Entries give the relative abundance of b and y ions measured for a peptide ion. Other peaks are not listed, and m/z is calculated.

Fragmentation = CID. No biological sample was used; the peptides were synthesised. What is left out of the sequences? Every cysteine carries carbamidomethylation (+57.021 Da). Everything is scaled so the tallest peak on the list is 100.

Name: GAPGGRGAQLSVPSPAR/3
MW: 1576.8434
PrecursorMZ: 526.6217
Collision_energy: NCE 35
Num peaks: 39
175.119 25 y1
215.624 1 y4++
226.119 4 b3
246.156 2 y2
248.635 1 b6++
264.150 100 y5++
277.146 1 b7++
283.140 25 b4
312.664 9 b8++
313.685 11 y6++
340.162 2 b5
343.209 45 y3
357.201 2 y7++
376.694 8 b9++
413.743 11 y8++
430.241 19 y4
433.236 40 b10++
476.752 91 b11++
477.772 42 y9++
496.263 13 b6
513.291 39 y10++
527.294 2 y5
541.801 1 y11++
553.284 2 b7
574.812 6 b13++
618.328 6 b14++
624.321 19 b8
626.362 23 y6
648.363 10 y13++
676.873 11 y14++
702.373 2 b16++
713.394 23 y7
725.400 35 y15++
752.380 7 b9
826.478 7 y8
865.464 4 b10
952.496 8 b11
954.537 1 y9
1051.564 37 b12

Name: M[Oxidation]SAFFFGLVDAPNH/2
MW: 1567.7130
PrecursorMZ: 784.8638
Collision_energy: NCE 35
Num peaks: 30
235.075 10 b2
270.120 2 y2
306.112 17 b3
367.172 34 y3
383.198 1 y7++
438.210 42 y4
453.180 16 b4
485.243 1 y9++
553.237 58 y5
558.777 1 y10++
600.249 17 b5
632.311 1 y11++
652.305 66 y6
667.830 1 y12++
711.346 2 y13++
747.317 26 b6
765.389 16 y7
804.339 5 b7
822.410 100 y8
917.423 29 b8
969.479 100 y9
1016.491 37 b9
1116.547 79 y10
1131.518 35 b10
1202.555 27 b11
1263.616 50 y11
1299.608 1 b12
1334.653 12 y12
1413.651 2 b13
1421.685 2 y13

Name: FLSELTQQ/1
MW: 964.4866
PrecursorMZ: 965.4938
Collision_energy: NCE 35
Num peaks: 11
275.135 1 y2
348.192 1 b3
376.183 14 y3
477.234 5 b4
489.267 13 y4
590.318 22 b5
618.309 6 y5
691.366 29 b6
705.341 18 y6
818.425 4 y7
819.425 100 b7

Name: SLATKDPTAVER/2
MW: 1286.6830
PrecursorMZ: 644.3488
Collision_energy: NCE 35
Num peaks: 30
201.123 5 b2
272.160 5 b3
304.162 2 y2
308.669 1 b6++
357.195 1 b7++
373.208 11 b4
394.201 1 y7++
403.230 3 y3
443.237 2 b9++
458.248 7 y8++
474.267 2 y4
492.772 1 b10++
501.303 5 b5
508.772 27 y9++
544.291 38 y10++
557.293 3 b11++
575.315 2 y5
600.833 6 y11++
616.330 50 b6
672.367 100 y6
713.383 1 b7
787.394 61 y7
814.430 1 b8
885.468 3 b9
915.489 19 y8
984.536 3 b10
1016.537 11 y9
1087.574 7 y10
1113.579 6 b11
1200.658 1 y11

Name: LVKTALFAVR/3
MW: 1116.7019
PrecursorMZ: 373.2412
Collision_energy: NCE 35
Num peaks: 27
171.131 1 b3++
173.116 7 y3++
175.119 4 y1
213.160 16 b2
246.650 69 y4++
257.173 2 b5++
274.187 30 y2
303.192 11 y5++
313.715 47 b6++
338.711 1 y6++
341.255 1 b3
345.224 92 y3
387.250 20 b7++
389.235 1 y7++
422.768 7 b8++
442.302 1 b4
453.282 100 y8++
472.302 1 b9++
492.293 80 y4
502.816 32 y9++
513.340 14 b5
605.377 1 y5
626.424 39 b6
676.414 1 y6
773.492 4 b7
777.462 3 y7
844.529 1 b8

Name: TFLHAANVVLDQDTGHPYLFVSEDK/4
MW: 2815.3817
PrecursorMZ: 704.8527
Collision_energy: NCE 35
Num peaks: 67
249.123 1 b2
250.137 1 b4++
262.140 1 y2
289.145 1 y5++
321.174 1 b6++
362.207 1 b3
362.679 1 y6++
378.195 1 b7++
391.182 1 y3
419.221 5 y7++
427.730 12 b8++
431.215 1 y11+++
477.264 10 b9++
478.214 9 y4
499.266 1 b4
500.753 1 y8++
503.240 1 y13+++
533.806 8 b10++
549.279 1 y9++
570.303 1 b5
573.953 1 b16+++
577.283 1 y5
584.269 3 y15+++
591.319 2 b11++
617.809 1 y10++
641.341 1 b6
646.320 4 y11++
654.986 6 y17+++
655.349 11 b12++
696.843 3 y12++
698.353 1 b19+++
712.862 1 b13++
724.351 1 y6
749.702 1 y20+++
754.357 12 y13++
755.383 7 b7
763.386 2 b14++
773.381 1 y21+++
780.399 1 b21+++
791.897 1 b15++
818.386 12 y14++
837.435 1 y7
852.424 1 b23+++
854.452 22 b8
856.763 4 y23+++
860.426 1 b16++
875.900 50 y15++
890.766 1 b24+++
905.785 1 y24+++
908.952 1 b17++
932.442 100 y16++
953.520 12 b9
981.976 14 y17++
990.484 1 b18++
1000.499 1 y8
1047.026 1 b19++
1066.604 2 b10
1097.551 1 y9
1120.560 1 b20++
1124.050 1 y20++
1159.569 1 y21++
1170.095 1 b21++
1181.631 1 b11
1228.098 1 y22++
1234.610 1 y10
1291.632 1 y11
1392.679 1 y12

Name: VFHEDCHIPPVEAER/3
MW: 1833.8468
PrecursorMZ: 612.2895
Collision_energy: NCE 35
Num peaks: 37
175.119 1 y1
247.144 1 b2
257.126 1 b4++
302.158 1 y5++
304.162 1 y2
314.640 1 b5++
350.685 4 y6++
375.199 1 y3
384.203 2 b3
394.655 1 b6++
399.211 100 y7++
455.753 3 y8++
463.185 29 b7++
504.241 4 y4
513.246 1 b4
519.727 69 b8++
524.283 2 y9++
568.253 8 b9++
603.310 32 y5
604.298 22 y10++
616.779 1 b10++
628.273 8 b5
661.812 2 y11++
666.314 2 b11++
700.362 10 y6
726.333 6 y12++
766.354 1 b13++
788.303 4 b6
794.862 13 y13++
797.415 58 y7
830.875 2 b14++
868.396 2 y14++
910.499 1 y8
925.362 9 b7
1038.446 33 b8
1047.558 1 y9
1135.499 1 b9

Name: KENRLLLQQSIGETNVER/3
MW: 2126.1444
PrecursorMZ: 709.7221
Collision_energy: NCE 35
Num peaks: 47
258.145 1 b2
259.140 1 y4++
304.162 2 y2
321.190 1 b5++
372.188 1 b3
374.185 1 y6++
377.732 2 b6++
403.230 2 y3
434.274 4 b7++
459.238 3 y8++
498.303 10 b8++
502.754 1 y9++
517.273 6 y4
528.289 2 b4
562.333 13 b9++
566.783 2 y10++
605.849 16 b10++
618.321 18 y5
630.813 5 y11++
641.373 4 b5
662.391 27 b11++
687.355 10 y12++
747.363 14 y6
754.457 10 b6
755.423 13 b13++
800.439 1 y14++
804.385 100 y7
862.968 4 b15++
867.541 16 b7
878.489 3 y15++
912.502 5 b16++
917.469 27 y8
935.511 16 y16++
977.024 6 b17++
995.600 9 b8
1000.032 28 y17++
1004.501 25 y9
1123.658 2 b9
1132.559 10 y10
1210.690 1 b10
1260.618 1 y11
1323.774 1 b11
1373.702 1 y12
1380.796 1 b12
1486.786 1 y13
1599.870 1 y14
1610.886 1 b14

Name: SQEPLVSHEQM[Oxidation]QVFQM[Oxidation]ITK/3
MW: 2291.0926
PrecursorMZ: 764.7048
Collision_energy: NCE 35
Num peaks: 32
216.098 3 b2
248.160 6 y2
318.673 5 y5++
345.140 47 b3
361.245 7 y3
441.741 4 y7++
442.193 10 b4
504.243 2 b9++
508.280 16 y4
579.288 11 y9++
636.339 37 y5
641.790 17 b11++
643.318 12 y10++
654.346 33 b6
705.820 27 b12++
707.839 7 y11++
741.378 16 b7
776.368 10 y12++
783.407 100 y6
819.884 77 y13++
828.888 33 b14++
882.475 13 y7
892.917 6 b15++
1007.479 7 b9
1010.534 23 y8
1022.977 42 b17++
1135.538 7 b10
1157.569 5 y9
1282.573 1 b11
1285.628 5 y10
1414.671 1 y11
1656.769 2 b14

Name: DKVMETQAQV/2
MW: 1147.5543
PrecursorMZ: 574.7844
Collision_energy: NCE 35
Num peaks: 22
244.129 10 b2
246.145 11 y2
302.144 1 b5++
317.182 13 y3
343.198 10 b3
352.668 1 b6++
416.697 2 b7++
445.241 16 y4
452.216 22 b8++
474.238 50 b4
516.245 99 b9++
517.271 100 y9++
546.288 57 y5
603.281 78 b5
675.331 34 y6
704.328 25 b6
806.371 13 y7
832.387 35 b7
903.424 32 b8
905.440 20 y8
1031.483 16 b9
1033.535 1 y9

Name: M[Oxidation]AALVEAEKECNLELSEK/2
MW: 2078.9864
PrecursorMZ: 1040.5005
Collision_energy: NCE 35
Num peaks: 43
363.187 39 y3
403.201 17 b4
476.271 68 y4
480.247 6 b9++
502.269 27 b5
544.768 1 b10++
561.261 5 y9++
605.314 43 y5
624.784 11 b11++
631.312 21 b6
681.805 6 b12++
689.830 9 y11++
702.349 27 b7
718.398 38 y6
725.348 38 y12++
738.347 7 b13++
789.869 28 y13++
831.392 29 b8
832.441 44 y7
839.404 22 y14++
859.410 12 b15++
895.946 54 y15++
902.926 18 b16++
931.464 52 y16++
959.487 44 b9
966.983 15 y17++
967.448 19 b17++
992.472 94 y8
1088.529 26 b10
1121.514 100 y9
1248.560 11 b11
1249.609 99 y10
1362.603 17 b12
1378.652 56 y11
1449.689 76 y12
1475.687 25 b13
1578.732 87 y13
1604.729 27 b14
1677.800 40 y14
1717.813 30 b15
1790.884 4 y15
1861.921 3 y16
1933.888 6 b17

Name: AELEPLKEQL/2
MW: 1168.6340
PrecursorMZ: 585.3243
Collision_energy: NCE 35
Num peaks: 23
201.087 13 b2
260.160 2 y2
314.171 15 b3
315.695 1 y5++
364.221 8 y6++
389.203 3 y3
391.226 1 b7++
428.742 1 y7++
443.214 42 b4
455.748 2 b8++
485.284 15 y8++
517.298 6 y4
519.777 46 b9++
540.266 2 b5
549.806 1 y9++
630.382 2 y5
653.350 7 b6
727.435 100 y6
781.445 8 b7
856.477 14 y7
910.488 10 b8
969.562 11 y8
1038.547 8 b9

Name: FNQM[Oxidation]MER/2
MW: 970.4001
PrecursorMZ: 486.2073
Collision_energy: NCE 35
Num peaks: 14
175.119 16 y1
262.119 39 b2
291.622 1 y4++
304.162 18 y2
355.652 19 y5++
390.177 10 b3
412.673 36 y6++
435.202 22 y3
537.213 8 b4
582.237 41 y4
668.253 6 b5
710.296 100 y5
797.296 9 b6
824.339 13 y6

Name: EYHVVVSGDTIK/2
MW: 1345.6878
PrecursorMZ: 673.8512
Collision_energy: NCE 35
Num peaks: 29
260.197 1 y2
293.113 1 b2
310.666 1 y6++
360.200 1 y7++
361.245 7 y3
364.192 1 b6++
430.172 27 b3
436.219 1 b8++
459.269 1 y9++
476.271 2 y4
527.798 69 y10++
529.241 25 b4
533.293 12 y5
544.256 1 b10++
600.798 3 b11++
609.330 16 y11++
620.325 34 y6
628.309 19 b5
719.393 47 y7
727.377 12 b6
814.409 5 b7
818.462 100 y8
871.431 1 b8
917.530 42 y9
986.458 5 b9
1054.589 4 y10
1087.505 2 b10
1200.589 2 b11
1217.652 1 y11